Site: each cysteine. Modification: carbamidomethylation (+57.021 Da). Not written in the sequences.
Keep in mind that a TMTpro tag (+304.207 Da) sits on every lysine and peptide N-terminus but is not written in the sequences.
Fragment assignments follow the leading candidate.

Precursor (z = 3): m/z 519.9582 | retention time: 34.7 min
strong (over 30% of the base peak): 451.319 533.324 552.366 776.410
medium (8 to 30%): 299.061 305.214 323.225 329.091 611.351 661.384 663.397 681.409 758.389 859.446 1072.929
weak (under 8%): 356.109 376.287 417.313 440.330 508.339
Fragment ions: whole tag at 305.214, a_1 at 376.287, y_1 at 451.319, b_2 at 533.324, y_2 at 552.366, b_3 at 661.384, y_3-H2O at 663.397, y_3 at 681.409, b_4 at 776.410, b_5-H2O at 859.446
Candidate: VEQDTETK [high]
Mods: only the fixed ones | Chemical formula: C54[13C]14H114N12[15N]4O24 | Mass error: -1.0 ppm | Share of listed intensity explained: 82% | Bonds covered: 6 of 7 | Species: Homo sapiens | Measured neutral mass: 1556.853 Da | Order not fixed by the main ion series: V1-E2

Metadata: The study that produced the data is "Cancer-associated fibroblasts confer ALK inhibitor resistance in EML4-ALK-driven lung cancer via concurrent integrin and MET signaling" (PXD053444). The sample is from Homo sapiens. Sample details: run type: fraction series; extract: whole proteome (no phospho-enrichment); tmt channels: vehicle (DMSO) or ALK inhibitor (AL1), monoculture or coculture with fibroblasts, 4 replicates each; fraction: 06. Digestion enzyme: trypsin. Measurements were performed with Q Exactive as the instrument.